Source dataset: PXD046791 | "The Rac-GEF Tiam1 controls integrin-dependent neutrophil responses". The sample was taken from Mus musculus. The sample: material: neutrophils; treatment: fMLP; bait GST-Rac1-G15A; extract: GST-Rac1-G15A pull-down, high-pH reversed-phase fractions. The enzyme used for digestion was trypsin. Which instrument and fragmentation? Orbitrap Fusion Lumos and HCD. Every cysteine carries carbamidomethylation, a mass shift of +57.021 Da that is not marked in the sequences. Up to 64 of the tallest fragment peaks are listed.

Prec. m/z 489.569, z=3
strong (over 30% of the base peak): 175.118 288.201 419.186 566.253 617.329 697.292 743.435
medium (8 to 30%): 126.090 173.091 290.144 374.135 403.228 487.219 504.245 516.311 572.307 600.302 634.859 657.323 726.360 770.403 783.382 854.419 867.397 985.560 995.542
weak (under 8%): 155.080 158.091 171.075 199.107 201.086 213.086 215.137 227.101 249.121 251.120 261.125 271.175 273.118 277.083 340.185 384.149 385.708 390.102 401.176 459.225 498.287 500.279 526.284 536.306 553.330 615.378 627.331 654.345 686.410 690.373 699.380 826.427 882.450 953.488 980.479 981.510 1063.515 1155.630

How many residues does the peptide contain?
It has 11 residues.

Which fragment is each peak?
126.09,immonium K(ac)-NH3
158.09,y1-NH3
175.12,y1
273.12,y2-NH3
290.14,y2
340.19,b3
374.14,internal PEM(+15.99)
385.71,b6++
401.18,y3-H2O
419.19,y3
459.23,a4
487.22,b4
536.31,b5-CH4SO
566.25,y4
572.31,a5
600.30,b5
657.32,internal PEM(+15.99)LK(+42.01)
697.29,y5
770.40,b6
867.40,y6
980.48,y7
1063.52,y8-CH4SO

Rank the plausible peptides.
LPEM(+15.99)LK(+42.01)MFEDR [good, 90%]

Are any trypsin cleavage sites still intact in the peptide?
The peptide contains none.